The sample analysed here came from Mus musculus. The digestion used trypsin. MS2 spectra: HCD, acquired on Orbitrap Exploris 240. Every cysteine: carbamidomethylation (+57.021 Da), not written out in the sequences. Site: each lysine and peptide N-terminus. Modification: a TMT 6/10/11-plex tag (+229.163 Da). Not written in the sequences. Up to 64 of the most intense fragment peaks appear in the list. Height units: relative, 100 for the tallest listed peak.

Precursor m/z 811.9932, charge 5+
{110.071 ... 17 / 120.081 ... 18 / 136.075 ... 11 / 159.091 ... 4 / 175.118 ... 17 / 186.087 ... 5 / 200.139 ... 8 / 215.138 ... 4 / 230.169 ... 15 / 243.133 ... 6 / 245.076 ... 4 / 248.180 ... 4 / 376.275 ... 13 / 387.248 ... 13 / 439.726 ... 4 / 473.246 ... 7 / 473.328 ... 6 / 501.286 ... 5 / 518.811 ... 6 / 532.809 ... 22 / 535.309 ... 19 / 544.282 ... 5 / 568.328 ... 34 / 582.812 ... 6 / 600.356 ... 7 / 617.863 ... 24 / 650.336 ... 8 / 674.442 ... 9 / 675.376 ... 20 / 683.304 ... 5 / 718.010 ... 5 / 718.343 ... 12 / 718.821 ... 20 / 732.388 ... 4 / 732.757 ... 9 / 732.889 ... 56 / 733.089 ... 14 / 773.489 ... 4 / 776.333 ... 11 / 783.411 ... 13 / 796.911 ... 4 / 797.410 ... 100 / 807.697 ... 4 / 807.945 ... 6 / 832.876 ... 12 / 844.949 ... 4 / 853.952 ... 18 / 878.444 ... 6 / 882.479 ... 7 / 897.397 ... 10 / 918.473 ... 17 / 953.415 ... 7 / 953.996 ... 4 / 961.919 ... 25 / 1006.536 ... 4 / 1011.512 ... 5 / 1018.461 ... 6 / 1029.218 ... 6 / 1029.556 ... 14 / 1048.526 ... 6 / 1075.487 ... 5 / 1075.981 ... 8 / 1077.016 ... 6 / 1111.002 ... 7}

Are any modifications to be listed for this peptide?
No modifications to list.

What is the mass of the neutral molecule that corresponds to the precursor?
4054.930 Da [(m/z − 1.00728) × 5].

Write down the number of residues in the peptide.
Residues: 31.

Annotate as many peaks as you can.
175.118	y1
535.309	y4
650.336	y5
878.444	y7
439.726	y7(2+)
683.304	y11(2+)
718.821	y12(2+)
776.333	y13(2+)
832.876	y14(2+)
897.397	y15(2+)
961.919	y16(2+)
1018.461	y17(2+)
1075.487	y18(2+)
1111.002	y19(2+)
773.489	b3
387.248	b3(2+)
532.809	b5(2+)
568.328	b6(2+)
617.863	b7(2+)
675.376	b8(2+)
732.889	b9(2+)
797.410	b10(2+)
853.952	b11(2+)
918.473	b12(2+)
953.996	b13(2+)
844.949	b11-H2O(2+)
186.087	AN internal
215.138	EI-CO internal
243.133	EI internal
245.076	DE internal
120.081	immonium F
136.075	immonium Y
230.169	whole tag
1075.981	y18(2+) 13C

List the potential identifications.
KADYQAVDDEIEANIEEIDANEEDIDDGFRR
Assignment confidence: 0.99

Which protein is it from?
Calpain-2 catalytic subunit (Capn2, O08529), residues 506 to 536 (other genes whose proteins hold it: 1).

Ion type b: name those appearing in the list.
b3, b5, b6, b7, b8, b9, b10, b11, b12 and b13.